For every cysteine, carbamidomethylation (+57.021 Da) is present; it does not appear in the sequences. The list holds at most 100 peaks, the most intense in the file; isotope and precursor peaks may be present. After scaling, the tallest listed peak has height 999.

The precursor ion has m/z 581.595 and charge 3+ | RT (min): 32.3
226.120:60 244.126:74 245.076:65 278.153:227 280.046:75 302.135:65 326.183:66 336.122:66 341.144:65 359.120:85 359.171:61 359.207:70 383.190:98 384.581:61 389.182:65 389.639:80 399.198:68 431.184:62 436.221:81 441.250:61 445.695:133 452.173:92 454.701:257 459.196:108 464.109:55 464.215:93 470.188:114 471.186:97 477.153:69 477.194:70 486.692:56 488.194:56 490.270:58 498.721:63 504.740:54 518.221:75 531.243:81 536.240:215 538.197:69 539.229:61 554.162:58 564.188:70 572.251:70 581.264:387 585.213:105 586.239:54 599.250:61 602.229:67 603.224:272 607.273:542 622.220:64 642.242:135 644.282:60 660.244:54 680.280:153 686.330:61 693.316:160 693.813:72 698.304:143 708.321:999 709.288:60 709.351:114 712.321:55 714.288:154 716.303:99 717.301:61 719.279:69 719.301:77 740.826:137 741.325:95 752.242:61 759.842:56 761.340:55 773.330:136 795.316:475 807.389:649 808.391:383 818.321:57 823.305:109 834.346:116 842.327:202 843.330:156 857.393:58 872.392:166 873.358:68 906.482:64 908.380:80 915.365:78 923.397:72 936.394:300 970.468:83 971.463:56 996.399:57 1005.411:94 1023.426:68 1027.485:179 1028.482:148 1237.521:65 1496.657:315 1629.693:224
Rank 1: IDEDKDGYVTAEEMK
ID confidence: firm, 99%
Chemical formula: C73H115N17O30S
Calculated monoisotopic mass: 1741.7716 Da
Explained intensity: 43%
Cleavages seen: 9 of 14
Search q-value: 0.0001
Precursor neutral mass: 1741.763 Da
Order not shown by the fragments: D2-E3, D4-D6, M14-K15
Marked peaks:
708.321 y6
807.389 y7
607.273 y5
808.391 y7 M+1
1496.657 y13-H2O
936.394 b8
278.153 y2
1629.693 y14
536.240 y4
1027.485 y9
693.316 y12²⁺
1028.482 y9 M+1
698.304 b6-H2O
773.330 b7
716.303 b6
464.215 int KDGY
970.468 y8
518.221 y4-H2O
693.813 y12²⁺ M+1
336.122 int DGY
302.135 int TAE
389.182 y3-H2O
717.301 b6 M+1
971.463 y8 M+1

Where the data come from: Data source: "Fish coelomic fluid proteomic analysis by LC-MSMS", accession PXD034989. Peptides were generated by digestion with trypsin. The experiment used timsTOF Pro as its mass spectrometer.